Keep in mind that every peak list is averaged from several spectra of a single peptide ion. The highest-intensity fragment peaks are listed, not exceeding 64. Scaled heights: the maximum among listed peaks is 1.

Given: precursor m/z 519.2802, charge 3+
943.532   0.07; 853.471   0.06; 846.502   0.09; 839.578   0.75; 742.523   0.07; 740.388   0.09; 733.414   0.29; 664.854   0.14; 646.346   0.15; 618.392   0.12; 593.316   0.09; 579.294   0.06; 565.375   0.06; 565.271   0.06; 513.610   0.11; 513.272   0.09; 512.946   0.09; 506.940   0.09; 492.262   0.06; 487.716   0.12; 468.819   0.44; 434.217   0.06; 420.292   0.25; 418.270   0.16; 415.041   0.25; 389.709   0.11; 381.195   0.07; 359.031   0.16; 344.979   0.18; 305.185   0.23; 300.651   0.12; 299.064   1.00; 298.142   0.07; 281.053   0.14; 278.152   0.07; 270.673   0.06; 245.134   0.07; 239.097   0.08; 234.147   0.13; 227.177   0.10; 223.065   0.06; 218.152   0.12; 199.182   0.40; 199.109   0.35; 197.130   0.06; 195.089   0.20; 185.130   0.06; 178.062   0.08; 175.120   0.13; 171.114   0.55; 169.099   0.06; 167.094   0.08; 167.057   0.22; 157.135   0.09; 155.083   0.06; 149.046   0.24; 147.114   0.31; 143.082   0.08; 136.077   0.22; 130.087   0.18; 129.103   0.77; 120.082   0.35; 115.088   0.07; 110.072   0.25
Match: GHKMQQLDSIISAK - 0.99
Monoisotopic mass: 1554.8188 Da; Bonds covered: 8 of 13; Protein match: Inner membrane lipoprotein DcrB (dcrB, P0AEE1); Location: 126-139; Species: Escherichia coli
Matched peaks: 110.072 [imm H]; 129.103 [y1-18]; 130.087 [y1-17]; 147.114 [y1]; 167.094 [a2]; 195.089 [b2]; 218.152 [y2]; 305.185 [y3]; 418.270 [y4]; 513.610 [p-17(3+)]; 618.392 [y6]; 733.414 [y7]; 846.502 [y8]

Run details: The sample comes from Escherichia coli. Fragmentation was done with HCD.